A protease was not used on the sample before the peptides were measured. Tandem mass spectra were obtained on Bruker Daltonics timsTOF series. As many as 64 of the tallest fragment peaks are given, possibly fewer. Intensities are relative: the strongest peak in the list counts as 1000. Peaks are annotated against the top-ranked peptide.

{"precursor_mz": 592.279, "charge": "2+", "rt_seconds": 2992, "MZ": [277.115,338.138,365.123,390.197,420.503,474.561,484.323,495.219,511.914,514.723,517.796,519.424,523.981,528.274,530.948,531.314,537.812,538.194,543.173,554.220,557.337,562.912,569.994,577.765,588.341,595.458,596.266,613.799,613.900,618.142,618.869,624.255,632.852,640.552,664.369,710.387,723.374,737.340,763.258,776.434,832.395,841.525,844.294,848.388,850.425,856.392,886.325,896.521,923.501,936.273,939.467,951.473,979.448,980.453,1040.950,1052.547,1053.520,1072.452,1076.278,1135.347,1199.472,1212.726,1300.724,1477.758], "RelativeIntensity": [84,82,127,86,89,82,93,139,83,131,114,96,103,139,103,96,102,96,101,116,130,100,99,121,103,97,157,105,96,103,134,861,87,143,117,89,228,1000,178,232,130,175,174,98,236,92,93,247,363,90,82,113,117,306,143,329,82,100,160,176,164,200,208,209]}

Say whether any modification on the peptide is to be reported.
No, none to report.

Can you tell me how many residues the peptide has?
Number of residues: 9.

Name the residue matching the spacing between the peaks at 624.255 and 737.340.
Peak-to-peak difference 113.085; matches leucine or isoleucine (L/I), residue mass 113.084.

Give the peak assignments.
ion	m/z
b(4)	495.219
a(5)	596.266
b(5)	624.255
b(6)	737.340
b(7)-H2O	832.395
b(7)	850.425
y(7)	939.467
a(8)	951.473
b(8)	979.448

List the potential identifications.
EDHLEILEW
Match probability: 99%

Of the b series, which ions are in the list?
b4, b5, b6, b7 and b8.

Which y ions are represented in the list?
y7.